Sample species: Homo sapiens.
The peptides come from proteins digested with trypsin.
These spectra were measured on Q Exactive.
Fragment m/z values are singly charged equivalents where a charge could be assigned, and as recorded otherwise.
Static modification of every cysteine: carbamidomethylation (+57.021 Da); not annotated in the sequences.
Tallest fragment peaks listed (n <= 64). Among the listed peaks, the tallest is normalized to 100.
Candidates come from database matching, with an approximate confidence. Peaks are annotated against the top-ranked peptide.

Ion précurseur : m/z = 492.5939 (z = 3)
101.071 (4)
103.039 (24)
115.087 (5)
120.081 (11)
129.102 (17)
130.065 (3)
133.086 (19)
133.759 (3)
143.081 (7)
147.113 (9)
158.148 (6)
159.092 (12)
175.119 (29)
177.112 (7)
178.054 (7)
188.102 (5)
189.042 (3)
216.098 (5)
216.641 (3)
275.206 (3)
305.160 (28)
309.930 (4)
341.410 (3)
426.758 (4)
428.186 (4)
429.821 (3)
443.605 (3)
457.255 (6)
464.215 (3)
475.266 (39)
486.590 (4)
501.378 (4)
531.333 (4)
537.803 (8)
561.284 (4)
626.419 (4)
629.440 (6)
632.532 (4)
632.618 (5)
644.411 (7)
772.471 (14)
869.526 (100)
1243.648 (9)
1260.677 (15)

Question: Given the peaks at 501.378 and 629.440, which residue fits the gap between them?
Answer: For a gap of 128.062, the match is glutamine (Q), with residue mass 128.059.

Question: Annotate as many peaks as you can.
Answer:
- Imm-Q, 101.07
- y1-H2O, 129.10
- y1, 147.11
- Imm-W, 159.09
- a2, 188.10
- b2, 216.10
- y2, 275.21
- precursor-H2O^3, 486.59
- y4, 501.38
- y9^2, 537.80
- y5, 629.44
- y10-NH3, 1243.65
- y10, 1260.68

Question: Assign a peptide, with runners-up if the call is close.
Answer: NTWDCGLQILKK (0.99)

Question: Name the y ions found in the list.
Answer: y1, y2, y4, y5, y9 and y10.